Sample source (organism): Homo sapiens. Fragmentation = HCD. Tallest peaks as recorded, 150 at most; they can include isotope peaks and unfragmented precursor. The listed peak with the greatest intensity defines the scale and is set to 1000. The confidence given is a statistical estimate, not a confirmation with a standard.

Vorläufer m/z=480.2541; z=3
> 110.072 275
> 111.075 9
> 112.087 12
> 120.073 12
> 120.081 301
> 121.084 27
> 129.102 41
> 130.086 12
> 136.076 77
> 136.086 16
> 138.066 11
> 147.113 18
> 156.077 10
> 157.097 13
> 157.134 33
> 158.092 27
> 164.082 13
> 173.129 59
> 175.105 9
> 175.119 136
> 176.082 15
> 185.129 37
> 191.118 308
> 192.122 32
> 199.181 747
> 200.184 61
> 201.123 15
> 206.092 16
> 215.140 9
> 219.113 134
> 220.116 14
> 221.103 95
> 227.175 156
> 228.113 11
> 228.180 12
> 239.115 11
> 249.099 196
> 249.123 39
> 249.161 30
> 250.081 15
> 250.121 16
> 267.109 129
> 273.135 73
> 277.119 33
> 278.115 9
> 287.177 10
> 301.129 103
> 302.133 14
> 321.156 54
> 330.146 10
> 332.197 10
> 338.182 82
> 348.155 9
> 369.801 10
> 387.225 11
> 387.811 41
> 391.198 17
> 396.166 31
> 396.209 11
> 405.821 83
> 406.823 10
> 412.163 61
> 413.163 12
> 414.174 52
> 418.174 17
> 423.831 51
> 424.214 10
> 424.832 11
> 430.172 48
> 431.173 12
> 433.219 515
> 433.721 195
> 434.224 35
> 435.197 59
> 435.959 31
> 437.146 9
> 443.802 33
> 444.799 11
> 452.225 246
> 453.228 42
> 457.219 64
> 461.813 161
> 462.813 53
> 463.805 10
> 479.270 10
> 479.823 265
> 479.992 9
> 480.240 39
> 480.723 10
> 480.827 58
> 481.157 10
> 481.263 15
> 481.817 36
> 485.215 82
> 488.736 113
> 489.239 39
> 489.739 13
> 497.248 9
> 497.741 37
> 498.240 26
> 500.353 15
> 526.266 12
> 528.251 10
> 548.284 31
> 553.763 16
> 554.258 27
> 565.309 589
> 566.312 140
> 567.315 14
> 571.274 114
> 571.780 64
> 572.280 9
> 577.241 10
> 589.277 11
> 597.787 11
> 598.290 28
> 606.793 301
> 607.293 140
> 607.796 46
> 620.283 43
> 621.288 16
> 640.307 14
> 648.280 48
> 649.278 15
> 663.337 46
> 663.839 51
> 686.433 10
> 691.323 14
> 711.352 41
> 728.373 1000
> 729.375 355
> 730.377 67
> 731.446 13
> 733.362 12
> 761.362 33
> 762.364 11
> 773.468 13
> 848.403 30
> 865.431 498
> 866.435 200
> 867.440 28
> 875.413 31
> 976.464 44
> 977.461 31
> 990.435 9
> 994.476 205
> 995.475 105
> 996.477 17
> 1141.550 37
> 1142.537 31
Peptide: LLAFEHYINYR [confident]
PTMs: none | Precursor mass error: -0.0 ppm | Explained intensity: 83% | Bonds covered: 10 of 10 | Neutral mass: 1437.740 Da | Order not fixed by the main ion series: none
Fragment annotation:
y1	175.12
y2	338.18
y3	452.23
y4	565.31
y5	728.37
y6	865.43
y6^2+	433.22
y7	994.48
y7^2+	497.74
y8	1141.55
y8^2+	571.27
y9^2+	606.79
y10^2+	663.34
b2	227.18
y1-NH3	158.09
y2-NH3	321.16
y3-NH3	435.20
y4-NH3	548.28
y5-NH3	711.35
y6-NH3	848.40
y7-H2O	976.46
y7-H2O^2+	488.74
y9-H2O^2+	597.79
a2	199.18
int. LA-CO	157.13
int. LA	185.13
int. AF-CO	191.12
int. AF	219.11
int. EH-CO	239.12
int. EH-H2O	249.10
int. FE-CO	249.12
int. NY-CO	250.12
int. EH	267.11
int. HY-CO	273.14
int. FE	277.12
int. NY	278.12
int. HY	301.13
int. AFE-H2O	330.15
int. LAF	332.20
int. AFE	348.16
int. YIN	391.20
int. FEH-H2O	396.17
int. EHY-H2O	412.16
int. FEH	414.17
int. EHY	430.17
int. AFEH	485.22
int. YINY	554.26
int. FEHY	577.24
imm. H	110.07
imm. R-NH3	112.09
imm. F	120.08
imm. Y	136.08
imm. H isotope	111.08
imm. F isotope	121.08
int. AF-CO isotope	192.12
a2 isotope	200.18
int. AF isotope	220.12
b2 isotope	228.18
int. HY isotope	302.13
int. EHY-H2O isotope	413.16
int. EHY isotope	431.17
y6^2+ isotope	433.72
y6^2+ 2nd isotope	434.22
y3 isotope	453.23
y7-H2O^2+ isotope	489.24
y7-H2O^2+ 2nd isotope	489.74
y7^2+ isotope	498.24
y4 isotope	566.31
y4 2nd isotope	567.32
y8^2+ isotope	571.78
y8^2+ 2nd isotope	572.28
y9^2+ isotope	607.29
y9^2+ 2nd isotope	607.80
y10^2+ isotope	663.84
y5 isotope	729.38
y5 2nd isotope	730.38
y6 isotope	866.44
y6 2nd isotope	867.44
y7-H2O isotope	977.46
y7 isotope	995.48
y7 2nd isotope	996.48